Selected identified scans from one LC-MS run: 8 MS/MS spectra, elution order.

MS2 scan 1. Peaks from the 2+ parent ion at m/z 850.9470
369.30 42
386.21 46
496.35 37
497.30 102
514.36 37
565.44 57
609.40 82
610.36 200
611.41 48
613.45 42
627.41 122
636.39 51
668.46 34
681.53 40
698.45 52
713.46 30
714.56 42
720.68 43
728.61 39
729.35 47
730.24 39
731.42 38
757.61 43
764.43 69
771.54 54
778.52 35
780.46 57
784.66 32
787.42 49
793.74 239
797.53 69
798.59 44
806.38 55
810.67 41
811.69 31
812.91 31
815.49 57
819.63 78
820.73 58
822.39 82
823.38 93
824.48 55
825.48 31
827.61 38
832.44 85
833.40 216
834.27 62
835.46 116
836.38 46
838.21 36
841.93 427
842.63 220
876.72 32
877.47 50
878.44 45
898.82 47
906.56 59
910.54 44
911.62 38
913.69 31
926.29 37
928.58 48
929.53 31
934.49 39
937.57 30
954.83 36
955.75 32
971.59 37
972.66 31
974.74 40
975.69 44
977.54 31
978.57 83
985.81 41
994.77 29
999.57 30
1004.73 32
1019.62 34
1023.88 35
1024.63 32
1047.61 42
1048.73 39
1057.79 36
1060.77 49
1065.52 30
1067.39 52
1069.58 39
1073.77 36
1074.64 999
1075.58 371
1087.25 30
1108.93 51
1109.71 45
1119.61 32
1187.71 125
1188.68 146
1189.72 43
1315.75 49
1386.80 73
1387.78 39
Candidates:
1) QWAQLPAAAQAYVQR, near certain
Elemental formula: C77H117N23O21
Observed mass: 1699.879 Da
Order not fixed by the main ion series: Q1-W2, Y12-R15
Peak labels:
- 369.30: b3-NH3
- 386.21: b3
- 496.35: b4-H2O
- 497.30: b4-NH3
- 514.36: b4
- 565.44: y4
- 609.40: b5-H2O
- 610.36: b5-NH3
- 611.41: b5-NH3 isotope
- 627.41: b5
- 636.39: y5
- 764.43: y6
- 835.46: y7
- 836.38: y7 isotope
- 841.93: prec-H2O++
- 906.56: y8
- 937.57: b9
- 977.54: y9
- 1047.61: b10-H2O
- 1065.52: b10
- 1074.64: y10
- 1075.58: y10 isotope
- 1119.61: b11-NH3
- 1187.71: y11
- 1315.75: y12
- 1386.80: y13
- 1387.78: y13 isotope

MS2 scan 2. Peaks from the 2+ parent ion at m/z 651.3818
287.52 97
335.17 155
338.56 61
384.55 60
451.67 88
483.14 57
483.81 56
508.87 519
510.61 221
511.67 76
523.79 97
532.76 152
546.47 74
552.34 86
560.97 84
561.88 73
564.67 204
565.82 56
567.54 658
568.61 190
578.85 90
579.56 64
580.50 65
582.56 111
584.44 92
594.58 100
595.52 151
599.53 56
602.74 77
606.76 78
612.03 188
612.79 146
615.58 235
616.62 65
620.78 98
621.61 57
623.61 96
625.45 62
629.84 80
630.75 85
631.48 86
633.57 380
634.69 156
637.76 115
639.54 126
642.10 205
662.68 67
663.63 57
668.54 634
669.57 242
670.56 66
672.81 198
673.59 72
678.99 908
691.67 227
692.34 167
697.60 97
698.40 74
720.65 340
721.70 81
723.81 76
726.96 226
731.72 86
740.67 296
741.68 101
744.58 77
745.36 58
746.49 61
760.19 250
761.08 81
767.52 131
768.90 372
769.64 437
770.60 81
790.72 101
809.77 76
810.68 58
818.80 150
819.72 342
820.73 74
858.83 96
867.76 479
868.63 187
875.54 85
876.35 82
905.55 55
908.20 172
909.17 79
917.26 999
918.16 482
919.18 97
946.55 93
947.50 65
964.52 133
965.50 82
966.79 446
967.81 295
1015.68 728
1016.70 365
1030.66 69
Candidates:
1) GTGAPVVGVLLYR, very likely
Elemental formula: C60H100N16O16
Observed mass: 1300.749 Da
Order not fixed by the main ion series: G1-A4, L10-R13
Peak labels:
- 384.55: b5
- 546.47: y4-H2O
- 564.67: y4
- 565.82: y4 isotope
- 582.56: b7
- 639.54: b8
- 720.65: y6
- 721.70: y6 isotope
- 819.72: y7
- 820.73: y7 isotope
- 1015.68: y9
- 1016.70: y9 isotope

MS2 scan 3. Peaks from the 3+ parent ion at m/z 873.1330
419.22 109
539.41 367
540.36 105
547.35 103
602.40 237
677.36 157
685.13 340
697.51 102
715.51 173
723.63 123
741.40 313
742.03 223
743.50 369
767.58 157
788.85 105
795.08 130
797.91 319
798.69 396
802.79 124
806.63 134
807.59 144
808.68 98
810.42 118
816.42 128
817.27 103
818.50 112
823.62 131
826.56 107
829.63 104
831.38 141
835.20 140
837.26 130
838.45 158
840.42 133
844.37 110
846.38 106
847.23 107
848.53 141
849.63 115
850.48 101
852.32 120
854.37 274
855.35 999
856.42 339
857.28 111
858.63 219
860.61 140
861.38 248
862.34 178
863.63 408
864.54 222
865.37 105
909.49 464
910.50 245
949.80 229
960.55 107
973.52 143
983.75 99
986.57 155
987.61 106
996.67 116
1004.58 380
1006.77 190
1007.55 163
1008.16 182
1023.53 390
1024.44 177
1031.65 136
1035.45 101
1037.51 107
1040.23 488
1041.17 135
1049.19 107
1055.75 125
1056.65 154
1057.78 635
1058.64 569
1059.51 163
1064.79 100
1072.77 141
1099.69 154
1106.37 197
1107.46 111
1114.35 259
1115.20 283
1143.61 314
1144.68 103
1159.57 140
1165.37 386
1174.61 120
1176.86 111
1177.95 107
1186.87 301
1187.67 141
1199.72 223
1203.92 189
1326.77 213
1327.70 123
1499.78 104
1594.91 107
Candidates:
1) AQALADEAKEDLLLINPDASPPVAR, very likely
Elemental formula: C114H189N31O39
Observed mass: 2616.377 Da
Order not fixed by the main ion series: A1-K9, E10-L13, P17-D18, P21-V23, A24-R25
Peak labels:
- 539.41: y5
- 540.36: y5 isotope
- 685.13: b13++
- 697.51: y7
- 741.40: b14++
- 797.91: b15++
- 855.35: b16++
- 860.61: y16++
- 909.49: y9
- 910.50: y9 isotope
- 996.67: b19++
- 1023.53: y10
- 1024.44: y10 isotope
- 1040.23: b20++
- 1186.87: b23++
- 1594.91: b15

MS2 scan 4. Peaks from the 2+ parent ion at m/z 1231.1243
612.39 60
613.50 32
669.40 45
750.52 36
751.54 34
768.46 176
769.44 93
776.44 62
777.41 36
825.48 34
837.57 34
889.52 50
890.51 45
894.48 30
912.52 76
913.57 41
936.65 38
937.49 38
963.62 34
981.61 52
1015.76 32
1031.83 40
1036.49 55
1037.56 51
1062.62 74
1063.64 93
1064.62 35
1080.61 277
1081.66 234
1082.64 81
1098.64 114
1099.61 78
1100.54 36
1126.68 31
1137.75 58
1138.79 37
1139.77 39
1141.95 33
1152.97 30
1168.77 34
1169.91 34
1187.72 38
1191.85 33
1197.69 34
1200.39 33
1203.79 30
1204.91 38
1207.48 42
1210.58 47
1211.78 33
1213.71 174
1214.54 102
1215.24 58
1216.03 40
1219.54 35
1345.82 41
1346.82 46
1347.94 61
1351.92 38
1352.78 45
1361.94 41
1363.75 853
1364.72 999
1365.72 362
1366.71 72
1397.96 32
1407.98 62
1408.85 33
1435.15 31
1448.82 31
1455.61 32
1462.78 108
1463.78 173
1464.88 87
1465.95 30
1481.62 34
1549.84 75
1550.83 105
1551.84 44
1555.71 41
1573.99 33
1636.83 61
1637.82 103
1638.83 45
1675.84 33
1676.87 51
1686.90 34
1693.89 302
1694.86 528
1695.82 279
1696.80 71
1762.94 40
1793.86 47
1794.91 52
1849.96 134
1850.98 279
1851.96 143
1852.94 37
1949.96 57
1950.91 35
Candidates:
1) AAEQLVGVGSSVPETFLTNDDLAK, near certain
Elemental formula: C107H173N27O39
Observed mass: 2460.234 Da
Order not fixed by the main ion series: A1-V6, P13-E14, T18-K24
Peak labels:
- 612.39: b6
- 613.50: b6 isotope
- 669.40: b7
- 750.52: b8-H2O
- 768.46: b8
- 769.44: b8 isotope
- 776.44: y7
- 777.41: y7 isotope
- 825.48: b9
- 889.52: y8
- 894.48: b10-H2O
- 912.52: b10
- 913.57: b10 isotope
- 981.61: b11-H2O
- 1036.49: y9
- 1080.61: b12-H2O
- 1081.66: b12-H2O isotope
- 1098.64: b12
- 1099.61: b12 isotope
- 1137.75: y10
- 1138.79: y10 isotope
- 1363.75: y12
- 1462.78: y13
- 1549.84: y14
- 1555.71: b16-NH3
- 1636.83: y15
- 1675.84: y16-H2O
- 1676.87: y16-NH3
- 1693.89: y16
- 1849.96: y18

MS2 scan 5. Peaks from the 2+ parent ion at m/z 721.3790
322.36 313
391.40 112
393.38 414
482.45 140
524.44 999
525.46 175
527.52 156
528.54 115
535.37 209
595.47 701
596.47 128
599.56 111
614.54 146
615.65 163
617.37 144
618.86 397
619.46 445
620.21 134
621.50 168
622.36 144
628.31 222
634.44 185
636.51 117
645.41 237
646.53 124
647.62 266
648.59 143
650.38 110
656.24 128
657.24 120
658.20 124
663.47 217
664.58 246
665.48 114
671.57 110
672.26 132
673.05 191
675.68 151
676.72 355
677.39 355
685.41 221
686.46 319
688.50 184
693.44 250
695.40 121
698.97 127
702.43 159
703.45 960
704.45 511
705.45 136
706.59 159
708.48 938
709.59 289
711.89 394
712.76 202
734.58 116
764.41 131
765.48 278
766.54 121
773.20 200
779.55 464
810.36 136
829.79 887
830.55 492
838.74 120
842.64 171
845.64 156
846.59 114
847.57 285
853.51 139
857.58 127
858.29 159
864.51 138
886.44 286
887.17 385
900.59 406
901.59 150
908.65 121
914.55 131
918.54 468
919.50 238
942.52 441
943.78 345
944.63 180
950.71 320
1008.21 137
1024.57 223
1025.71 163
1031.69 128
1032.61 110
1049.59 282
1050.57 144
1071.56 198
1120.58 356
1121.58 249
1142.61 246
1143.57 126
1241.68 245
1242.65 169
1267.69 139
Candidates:
1) TVVAEYAIAMAFR, near certain
Elemental formula: C66H104N16O18S
Observed mass: 1440.743 Da
Order not fixed by the main ion series: T1-V2
Peak labels:
- 322.36: y2
- 393.38: y3
- 482.45: b5-H2O
- 524.44: y4
- 525.46: y4 isotope
- 595.47: y5
- 596.47: y5 isotope
- 645.41: b6-H2O
- 646.53: b6-H2O isotope
- 663.47: b6
- 708.48: y6
- 709.59: y6 isotope
- 734.58: b7
- 779.55: y7
- 847.57: b8
- 900.59: b9-H2O
- 901.59: b9-H2O isotope
- 918.54: b9
- 919.50: b9 isotope
- 942.52: y8
- 1031.69: b10-H2O
- 1049.59: b10
- 1050.57: b10 isotope
- 1071.56: y9
- 1120.58: b11
- 1121.58: b11 isotope
- 1142.61: y10
- 1143.57: y10 isotope
- 1241.68: y11
- 1242.65: y11 isotope
- 1267.69: b12

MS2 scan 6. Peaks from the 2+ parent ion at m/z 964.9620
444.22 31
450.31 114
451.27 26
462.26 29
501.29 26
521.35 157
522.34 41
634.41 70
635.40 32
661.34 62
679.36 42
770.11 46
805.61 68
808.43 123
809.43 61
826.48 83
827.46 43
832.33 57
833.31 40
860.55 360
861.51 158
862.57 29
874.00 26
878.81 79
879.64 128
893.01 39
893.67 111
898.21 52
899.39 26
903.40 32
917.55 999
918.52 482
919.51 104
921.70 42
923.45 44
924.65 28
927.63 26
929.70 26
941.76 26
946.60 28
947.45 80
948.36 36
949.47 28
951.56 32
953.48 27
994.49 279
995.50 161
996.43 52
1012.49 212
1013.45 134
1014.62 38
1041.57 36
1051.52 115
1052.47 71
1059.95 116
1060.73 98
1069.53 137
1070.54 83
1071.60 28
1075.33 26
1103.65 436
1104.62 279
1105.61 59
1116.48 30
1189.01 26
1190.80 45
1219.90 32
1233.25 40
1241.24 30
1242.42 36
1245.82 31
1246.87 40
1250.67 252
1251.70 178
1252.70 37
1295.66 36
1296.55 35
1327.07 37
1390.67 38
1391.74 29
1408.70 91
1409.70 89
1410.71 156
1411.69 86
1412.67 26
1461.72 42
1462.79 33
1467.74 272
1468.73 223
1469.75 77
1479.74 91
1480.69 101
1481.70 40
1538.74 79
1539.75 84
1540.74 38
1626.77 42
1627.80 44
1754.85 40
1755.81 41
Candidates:
1) ATFAAGC(cam)FWGPELAFQR, near certain
Elemental formula: C90H125N23O23S
Observed mass: 1927.909 Da
Order not fixed by the main ion series: A1-A4, P11-E12
Peak labels:
- 444.22: b5-H2O
- 450.31: y3
- 451.27: y3 isotope
- 462.26: b5
- 501.29: b6-H2O
- 521.35: y4
- 522.34: y4 isotope
- 634.41: y5
- 635.40: y5 isotope
- 661.34: b7-H2O
- 679.36: b7
- 808.43: b8-H2O
- 809.43: b8-H2O isotope
- 826.48: b8
- 827.46: b8 isotope
- 860.55: y7
- 861.51: y7 isotope
- 917.55: y8
- 918.52: y8 isotope
- 994.49: b9-H2O
- 995.50: b9-H2O isotope
- 1012.49: b9
- 1013.45: b9 isotope
- 1041.57: a10
- 1051.52: b10-H2O
- 1052.47: b10-H2O isotope
- 1069.53: b10
- 1070.54: b10 isotope
- 1103.65: y9
- 1104.62: y9 isotope
- 1250.67: y10
- 1251.70: y10 isotope
- 1295.66: b12
- 1296.55: b12 isotope
- 1390.67: b13-H2O
- 1391.74: b13-H2O isotope
- 1408.70: b13
- 1409.70: b13 isotope
- 1410.71: y11
- 1411.69: y11 isotope
- 1461.72: b14-H2O
- 1462.79: b14-H2O isotope
- 1467.74: y12
- 1468.73: y12 isotope
- 1479.74: b14
- 1480.69: b14 isotope
- 1538.74: y13
- 1539.75: y13 isotope
- 1626.77: b15
- 1627.80: b15 isotope
- 1754.85: b16
- 1755.81: b16 isotope

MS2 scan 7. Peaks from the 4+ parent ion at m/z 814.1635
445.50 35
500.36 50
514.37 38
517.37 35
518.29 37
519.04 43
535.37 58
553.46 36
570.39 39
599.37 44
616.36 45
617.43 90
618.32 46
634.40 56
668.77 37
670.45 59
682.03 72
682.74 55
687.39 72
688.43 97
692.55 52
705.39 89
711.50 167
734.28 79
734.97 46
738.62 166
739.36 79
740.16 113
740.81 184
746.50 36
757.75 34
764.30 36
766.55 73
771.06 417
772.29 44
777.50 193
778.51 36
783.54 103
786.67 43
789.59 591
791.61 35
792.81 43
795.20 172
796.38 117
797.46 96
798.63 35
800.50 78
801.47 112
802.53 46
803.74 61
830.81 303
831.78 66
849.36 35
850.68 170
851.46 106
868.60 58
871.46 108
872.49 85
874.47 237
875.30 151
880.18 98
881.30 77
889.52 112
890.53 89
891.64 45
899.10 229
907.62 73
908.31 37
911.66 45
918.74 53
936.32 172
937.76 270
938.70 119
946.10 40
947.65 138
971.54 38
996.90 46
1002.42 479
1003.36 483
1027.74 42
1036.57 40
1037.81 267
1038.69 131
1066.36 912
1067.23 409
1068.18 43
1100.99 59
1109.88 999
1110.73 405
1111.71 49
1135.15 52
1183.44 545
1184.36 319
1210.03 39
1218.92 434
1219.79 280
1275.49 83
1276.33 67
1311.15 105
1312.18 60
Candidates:
1) TFGNDVAIAFSGAEDVALIEYAHLTGRPYR, near certain
Elemental formula: C147H221N39O45
Observed mass: 3252.625 Da
Order not fixed by the main ion series: T1-V6, A13-D15, I19-R30
Peak labels:
- 634.40: b6
- 705.39: b7
- 738.62: y12++
- 795.20: y13++
- 801.47: b8-NH3
- 802.53: b8-NH3 isotope
- 830.81: y14++
- 850.68: y23+++
- 874.47: y24+++
- 880.18: y15++
- 889.52: b9
- 937.76: y16++ or b19-H2O++
- 1036.57: b10
- 1037.81: y18++
- 1066.36: y19++
- 1109.88: y20++
- 1183.44: y21++
- 1218.92: y22++
- 1275.49: y23++
- 1311.15: y24++

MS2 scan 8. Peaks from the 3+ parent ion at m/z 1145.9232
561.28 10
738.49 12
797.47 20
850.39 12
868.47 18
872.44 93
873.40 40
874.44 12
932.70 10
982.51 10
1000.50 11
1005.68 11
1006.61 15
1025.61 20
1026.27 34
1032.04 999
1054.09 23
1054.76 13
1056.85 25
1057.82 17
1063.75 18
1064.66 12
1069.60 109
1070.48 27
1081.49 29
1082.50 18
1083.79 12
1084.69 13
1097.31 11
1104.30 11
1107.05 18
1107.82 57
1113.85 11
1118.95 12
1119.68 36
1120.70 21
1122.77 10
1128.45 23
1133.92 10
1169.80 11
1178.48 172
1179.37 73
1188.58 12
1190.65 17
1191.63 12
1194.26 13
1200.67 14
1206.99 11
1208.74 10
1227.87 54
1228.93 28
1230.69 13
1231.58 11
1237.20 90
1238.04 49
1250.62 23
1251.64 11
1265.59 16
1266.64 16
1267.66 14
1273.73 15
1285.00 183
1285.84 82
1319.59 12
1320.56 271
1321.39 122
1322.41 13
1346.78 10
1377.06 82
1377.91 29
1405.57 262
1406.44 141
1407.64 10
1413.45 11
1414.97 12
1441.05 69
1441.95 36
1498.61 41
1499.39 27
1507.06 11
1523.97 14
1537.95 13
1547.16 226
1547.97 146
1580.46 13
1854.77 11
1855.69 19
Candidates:
1) DDLPDAGLANVAATTFNLLGFEAPGIYKPSMVK, near certain
Elemental formula: C156H243N37O48S
Observed mass: 3434.748 Da
Order not fixed by the main ion series: A12-T14, T15-A23, P24-K33
Peak labels:
- 1032.04: y30+++
- 1056.85: y19++
- 1069.60: y31+++
- 1081.49: b11
- 1082.50: b11 isotope
- 1119.68: y10
- 1120.70: y10 isotope
- 1178.48: y22++
- 1227.87: y23++
- 1285.00: y24++
- 1320.56: y25++
- 1377.06: y26++
- 1405.57: y27++
- 1441.05: y28++
- 1498.61: y29++
- 1547.16: y30++

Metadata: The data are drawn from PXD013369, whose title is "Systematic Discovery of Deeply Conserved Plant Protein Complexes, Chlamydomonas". The sample derives from Chlamydomonas reinhardtii. Native lysis (liquid N2 grinding, freeze-thaw, NP40 buffer, sonication) or CelLytic PN nuclear extraction; SEC (BioSep-SEC-s4000) or mixed-bed ion exchange (PolyWAX-PolyWAX-PolyCAT); trypsin digestion (SP3 or in solution); C18 desalting; 75 min topspeed CID LC-MS/MS on Orbitrap Fusion or Fusion Lumos. Enzyme: trypsin. Note that fragmentation was by CID. Low-resolution MS/MS; allow 0.5 m/z on fragment masses.